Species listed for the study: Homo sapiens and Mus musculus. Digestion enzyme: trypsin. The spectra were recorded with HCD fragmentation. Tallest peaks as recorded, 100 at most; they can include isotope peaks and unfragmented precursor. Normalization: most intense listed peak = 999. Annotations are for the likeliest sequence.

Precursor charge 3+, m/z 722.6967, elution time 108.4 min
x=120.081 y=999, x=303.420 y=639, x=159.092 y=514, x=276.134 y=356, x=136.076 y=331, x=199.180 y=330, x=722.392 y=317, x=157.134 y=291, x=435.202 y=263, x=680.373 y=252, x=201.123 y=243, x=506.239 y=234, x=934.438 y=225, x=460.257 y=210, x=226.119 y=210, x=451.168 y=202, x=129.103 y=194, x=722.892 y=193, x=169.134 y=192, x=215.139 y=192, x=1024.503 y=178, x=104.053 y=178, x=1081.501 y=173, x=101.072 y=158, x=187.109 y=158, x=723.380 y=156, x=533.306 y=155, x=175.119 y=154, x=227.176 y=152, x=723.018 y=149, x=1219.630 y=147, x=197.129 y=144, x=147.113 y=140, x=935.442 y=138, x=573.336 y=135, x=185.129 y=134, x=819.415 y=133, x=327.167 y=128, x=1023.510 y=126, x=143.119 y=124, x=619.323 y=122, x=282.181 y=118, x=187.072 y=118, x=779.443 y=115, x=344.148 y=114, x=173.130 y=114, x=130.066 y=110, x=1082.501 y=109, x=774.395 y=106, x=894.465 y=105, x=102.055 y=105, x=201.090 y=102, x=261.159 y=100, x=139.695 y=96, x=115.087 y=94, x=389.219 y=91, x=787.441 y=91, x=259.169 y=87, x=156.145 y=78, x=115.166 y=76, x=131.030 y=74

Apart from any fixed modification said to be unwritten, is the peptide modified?
Reportable modification: yes; carbamidomethylation on C16.

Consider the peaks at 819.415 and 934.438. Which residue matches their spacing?
The distance between the peaks is 115.023, which fits the residue mass of aspartate (D), 115.027.

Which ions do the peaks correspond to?
imm Q	101.072
imm E	102.055
imm F	120.081
y1-H2O	129.103
y1	147.113
a2	157.134
imm W	159.092
b2	185.129
internal PQT	327.167
internal LFQ	389.219
y3	435.202
b4	460.257
y4	506.239
b5	573.336
y5	619.323
y7	819.415
y8	934.438
y8 isotope	935.442
y9	1081.501
y9 isotope	1082.501

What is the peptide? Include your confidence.
ALFQIPQTWFDAELAC[Carbamidomethyl]QK (prob. 99%)

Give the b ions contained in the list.
b2, b4 and b5.

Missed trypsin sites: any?
No, none.